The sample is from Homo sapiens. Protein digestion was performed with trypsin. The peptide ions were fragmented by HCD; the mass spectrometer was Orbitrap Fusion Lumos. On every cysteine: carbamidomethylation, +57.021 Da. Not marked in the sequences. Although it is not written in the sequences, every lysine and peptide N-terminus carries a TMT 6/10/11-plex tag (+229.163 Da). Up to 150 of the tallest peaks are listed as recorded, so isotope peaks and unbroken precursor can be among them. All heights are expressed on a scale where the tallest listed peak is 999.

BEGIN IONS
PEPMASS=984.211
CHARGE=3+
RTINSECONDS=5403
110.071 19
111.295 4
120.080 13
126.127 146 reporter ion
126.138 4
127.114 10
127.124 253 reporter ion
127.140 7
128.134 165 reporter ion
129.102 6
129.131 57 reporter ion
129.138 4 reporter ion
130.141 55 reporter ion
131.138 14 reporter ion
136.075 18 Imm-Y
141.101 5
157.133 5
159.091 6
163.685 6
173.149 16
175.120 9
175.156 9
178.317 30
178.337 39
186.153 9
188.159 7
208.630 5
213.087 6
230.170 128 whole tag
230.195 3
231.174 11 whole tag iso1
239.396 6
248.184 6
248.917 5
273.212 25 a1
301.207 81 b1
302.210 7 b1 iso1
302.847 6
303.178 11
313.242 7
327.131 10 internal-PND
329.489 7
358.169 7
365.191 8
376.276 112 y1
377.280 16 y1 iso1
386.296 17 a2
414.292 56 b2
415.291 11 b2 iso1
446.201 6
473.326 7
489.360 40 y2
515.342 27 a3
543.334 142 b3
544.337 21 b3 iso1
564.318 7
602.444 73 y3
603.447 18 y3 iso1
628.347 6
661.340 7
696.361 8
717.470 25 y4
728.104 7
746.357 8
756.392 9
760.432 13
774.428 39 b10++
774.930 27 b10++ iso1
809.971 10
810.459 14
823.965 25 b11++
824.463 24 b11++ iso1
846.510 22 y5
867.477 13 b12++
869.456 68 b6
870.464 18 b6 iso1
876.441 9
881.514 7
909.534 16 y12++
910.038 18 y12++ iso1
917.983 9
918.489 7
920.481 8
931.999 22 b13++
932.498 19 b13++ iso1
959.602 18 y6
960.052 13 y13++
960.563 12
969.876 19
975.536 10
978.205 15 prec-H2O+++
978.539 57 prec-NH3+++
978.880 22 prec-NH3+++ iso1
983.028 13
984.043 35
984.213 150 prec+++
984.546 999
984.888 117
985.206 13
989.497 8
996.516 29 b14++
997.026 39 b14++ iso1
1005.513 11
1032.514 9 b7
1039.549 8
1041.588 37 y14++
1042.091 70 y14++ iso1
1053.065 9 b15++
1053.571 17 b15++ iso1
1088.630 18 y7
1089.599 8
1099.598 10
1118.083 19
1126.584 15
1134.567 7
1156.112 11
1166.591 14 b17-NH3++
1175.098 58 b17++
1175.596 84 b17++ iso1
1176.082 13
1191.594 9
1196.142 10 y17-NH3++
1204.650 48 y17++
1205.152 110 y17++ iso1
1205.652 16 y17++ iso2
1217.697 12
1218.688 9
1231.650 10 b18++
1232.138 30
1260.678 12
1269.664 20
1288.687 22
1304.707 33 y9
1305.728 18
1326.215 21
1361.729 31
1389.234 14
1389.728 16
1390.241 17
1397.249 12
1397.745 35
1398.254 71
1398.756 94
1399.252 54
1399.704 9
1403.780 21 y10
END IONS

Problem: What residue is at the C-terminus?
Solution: K, that is, lysine.

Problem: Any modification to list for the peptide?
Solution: The answer is no.

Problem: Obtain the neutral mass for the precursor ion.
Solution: 2949.611 Da, calculated as (m/z − 1.00728) × 3.

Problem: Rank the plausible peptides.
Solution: AIEPNDYTGKVSEEIEDIIK (firm, 99%)